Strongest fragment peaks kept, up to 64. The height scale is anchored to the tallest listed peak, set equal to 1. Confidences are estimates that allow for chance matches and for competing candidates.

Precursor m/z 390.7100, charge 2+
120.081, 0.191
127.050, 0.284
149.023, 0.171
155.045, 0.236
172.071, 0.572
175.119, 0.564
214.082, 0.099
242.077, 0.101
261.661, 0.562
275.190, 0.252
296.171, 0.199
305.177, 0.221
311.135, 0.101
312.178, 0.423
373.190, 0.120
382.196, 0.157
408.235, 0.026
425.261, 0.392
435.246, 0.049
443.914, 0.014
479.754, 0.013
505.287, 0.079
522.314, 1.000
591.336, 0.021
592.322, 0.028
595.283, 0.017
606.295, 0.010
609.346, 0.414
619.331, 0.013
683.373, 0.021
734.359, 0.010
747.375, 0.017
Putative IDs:
  GNSPLHR [high]
Modifications: none
Molecular formula: C32H53N13O10
Share of listed intensity explained: 79%
Bond coverage: 5 of 6
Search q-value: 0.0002
Measured neutral mass: 779.405 Da
Annotation: 155.05: b2-NH3, 172.07: b2, 175.12: y1, 242.08: b3-NH3, 261.66: y4 2+, 296.17: y5-H2O 2+, 305.18: y5 2+, 312.18: y2, 382.20: p-NH3 2+, 408.24: y3-NH3, 425.26: y3, 505.29: y4-NH3, 522.31: y4, 591.34: y5-H2O, 592.32: y5-NH3, 606.30: b6, 609.35: y5

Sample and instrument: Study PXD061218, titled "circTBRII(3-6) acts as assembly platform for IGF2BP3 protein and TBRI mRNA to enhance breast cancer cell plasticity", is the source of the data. The specimen is from Homo sapiens. The sample: strain: MDA-MB-231; material: cell lysate; extract: RNA pull-down with biotinylated antisense probe, on-bead tryptic digest. The proteins were cleaved with trypsin. Fragmentation: HCD; instrument: Orbitrap Exploris 480.